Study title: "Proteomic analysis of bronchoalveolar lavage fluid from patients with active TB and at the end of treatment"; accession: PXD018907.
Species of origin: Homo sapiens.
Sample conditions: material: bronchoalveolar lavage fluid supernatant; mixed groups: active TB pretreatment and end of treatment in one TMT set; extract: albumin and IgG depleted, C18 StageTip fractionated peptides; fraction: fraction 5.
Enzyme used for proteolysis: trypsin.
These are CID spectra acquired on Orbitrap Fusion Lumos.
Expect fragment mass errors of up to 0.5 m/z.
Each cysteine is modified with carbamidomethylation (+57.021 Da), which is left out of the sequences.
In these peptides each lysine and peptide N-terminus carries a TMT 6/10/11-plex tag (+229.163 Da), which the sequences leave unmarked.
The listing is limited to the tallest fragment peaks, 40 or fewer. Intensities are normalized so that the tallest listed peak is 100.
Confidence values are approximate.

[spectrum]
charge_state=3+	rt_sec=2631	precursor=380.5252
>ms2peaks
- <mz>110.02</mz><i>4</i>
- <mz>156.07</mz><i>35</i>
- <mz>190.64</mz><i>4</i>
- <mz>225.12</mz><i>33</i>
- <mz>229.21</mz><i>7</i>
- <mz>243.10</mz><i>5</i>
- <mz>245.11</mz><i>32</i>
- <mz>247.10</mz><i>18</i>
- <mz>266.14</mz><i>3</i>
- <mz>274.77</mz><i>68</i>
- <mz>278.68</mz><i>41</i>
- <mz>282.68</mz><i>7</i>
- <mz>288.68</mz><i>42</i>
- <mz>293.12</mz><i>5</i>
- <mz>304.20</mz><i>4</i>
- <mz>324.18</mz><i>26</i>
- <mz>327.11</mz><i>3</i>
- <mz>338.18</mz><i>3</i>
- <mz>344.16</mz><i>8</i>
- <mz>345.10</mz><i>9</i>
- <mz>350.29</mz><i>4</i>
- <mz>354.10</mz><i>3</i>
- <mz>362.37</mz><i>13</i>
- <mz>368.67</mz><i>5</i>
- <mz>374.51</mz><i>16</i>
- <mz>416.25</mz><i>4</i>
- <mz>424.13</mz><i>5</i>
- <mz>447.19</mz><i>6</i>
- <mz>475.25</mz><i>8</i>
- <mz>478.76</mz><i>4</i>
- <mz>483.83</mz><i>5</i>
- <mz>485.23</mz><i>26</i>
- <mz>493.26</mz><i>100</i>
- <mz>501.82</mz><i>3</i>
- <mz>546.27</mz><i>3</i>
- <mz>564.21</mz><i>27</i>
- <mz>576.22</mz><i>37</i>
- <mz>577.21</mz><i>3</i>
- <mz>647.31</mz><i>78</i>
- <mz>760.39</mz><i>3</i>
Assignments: 156.07 y(1) +H, 293.12 y(2) +H, 190.64 y(3)²⁺ +S, 493.26 y(4) +L, 247.10 y(4)²⁺, 564.21 y(5) +A, 282.68 y(5)²⁺, 416.25 b(1) +W, 576.22 b(2) +C, 288.68 b(2)²⁺, 647.31 b(3) +A, 324.18 b(3)²⁺, 760.39 b(4) +L, 424.13 b(5)²⁺ +S, 475.25 y(4)-H2O, 546.27 y(5)-H2O, 483.83 b(6)-H2O²⁺, 374.51 prec-H2O³⁺, 110.02 H immonium, 577.21 b(2)+i
Sequences that fit:
  WCALSHH: 0.99
Mods: only the fixed ones; Formula: C48[13C]4H75N14[15N]O12S; Precursor error: -0.6 ppm; Matched intensity: 61%; Protein match: Serotransferrin (TF, P02787); Residues: 363-369; Neutral mass: 1138.554 Da; Order not fixed by the main ion series: none